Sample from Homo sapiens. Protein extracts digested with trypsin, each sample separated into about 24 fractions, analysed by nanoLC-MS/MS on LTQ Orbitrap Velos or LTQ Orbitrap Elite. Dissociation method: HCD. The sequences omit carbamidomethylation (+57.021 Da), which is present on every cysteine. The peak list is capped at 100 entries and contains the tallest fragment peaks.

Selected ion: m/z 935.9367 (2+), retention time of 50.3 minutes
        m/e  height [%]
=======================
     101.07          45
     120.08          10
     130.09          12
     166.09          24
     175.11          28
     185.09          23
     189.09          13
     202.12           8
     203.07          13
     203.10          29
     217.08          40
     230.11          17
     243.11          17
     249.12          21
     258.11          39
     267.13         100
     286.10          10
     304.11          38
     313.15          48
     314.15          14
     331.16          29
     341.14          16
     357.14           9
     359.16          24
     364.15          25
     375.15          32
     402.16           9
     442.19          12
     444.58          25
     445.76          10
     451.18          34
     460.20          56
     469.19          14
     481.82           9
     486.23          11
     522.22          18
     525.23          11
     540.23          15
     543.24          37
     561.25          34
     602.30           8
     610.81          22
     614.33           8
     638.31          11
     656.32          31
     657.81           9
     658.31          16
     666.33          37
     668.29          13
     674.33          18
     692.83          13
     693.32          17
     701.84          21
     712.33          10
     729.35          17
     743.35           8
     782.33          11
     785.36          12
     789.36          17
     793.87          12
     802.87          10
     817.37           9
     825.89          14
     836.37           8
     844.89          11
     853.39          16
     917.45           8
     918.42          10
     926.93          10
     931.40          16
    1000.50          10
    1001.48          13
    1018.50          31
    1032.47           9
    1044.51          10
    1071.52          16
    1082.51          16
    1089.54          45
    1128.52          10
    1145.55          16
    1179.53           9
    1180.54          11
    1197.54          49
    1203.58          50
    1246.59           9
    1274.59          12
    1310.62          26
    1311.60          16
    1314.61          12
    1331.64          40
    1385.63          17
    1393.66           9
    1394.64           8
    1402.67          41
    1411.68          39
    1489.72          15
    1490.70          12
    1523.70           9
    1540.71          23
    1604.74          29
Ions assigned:
y1 166.09
y2 267.13
y4 469.19
y5 540.23
y6 668.29
y7 782.33
y10 1082.51
y11 1197.54
y12 1310.62
y13 1411.68
y14 1540.71
b2 203.10
b3 331.16
b4 460.20
b5 561.25
b6 674.33
b7 789.36
b8 917.45
b9 1018.50
b10 1089.54
b11 1203.58
b11^2+ 602.30
b12 1331.64
b12^2+ 666.33
b13 1402.67
b13^2+ 701.84
b14 1489.72
b15 1604.74
b15^2+ 802.87
b16^2+ 853.39
y2-H2O 249.12
y3-H2O 364.15
y4-H2O 451.18
y5-H2O 522.22
y11-H2O 1179.53
y13-H2O 1393.66
y13-NH3 1394.64
y14-NH3 1523.70
y15-H2O^2+ 825.89
b2-H2O 185.09
b3-H2O 313.15
b4-H2O 442.19
b5-H2O 543.24
b6-H2O 656.32
b9-H2O 1000.50
b9-NH3 1001.48
b10-H2O 1071.52
b12-NH3 1314.61
b12-NH3^2+ 657.81
b13-H2O^2+ 692.83
b13-NH3^2+ 693.32
b15-H2O^2+ 793.87
b16-NH3^2+ 844.89
a2 175.11
precursor-H2O^2+ 926.93
DT-CO internal 189.09
TQ-CO internal 202.12
SD internal 203.07
DT internal 217.08
TQ internal 230.11
NQ internal 243.11
QE internal 258.11
SDT-H2O internal 286.10
SDT internal 304.11
ANQ internal 314.15
TQE-H2O internal 341.14
TQE internal 359.16
ASDT internal 375.15
QASD internal 402.16
immonium Q 101.07
immonium F 120.08
y11-H2O 13C 1180.54
Candidate peptides:
1. TTQETIDKTANQASDTF [confident]
Chemical formula: C77H123N21O33; Calculated monoisotopic mass: 1869.8592 Da; Precursor error: -0.2 ppm; Explained intensity: 83%; Backbone bonds with an ion: 15 of 16; From protein: Adipogenesis regulatory factor (ADIRF, Q15847); Residues: 49-65; Neutral mass: 1869.859 Da; Residues whose order the peaks leave open: none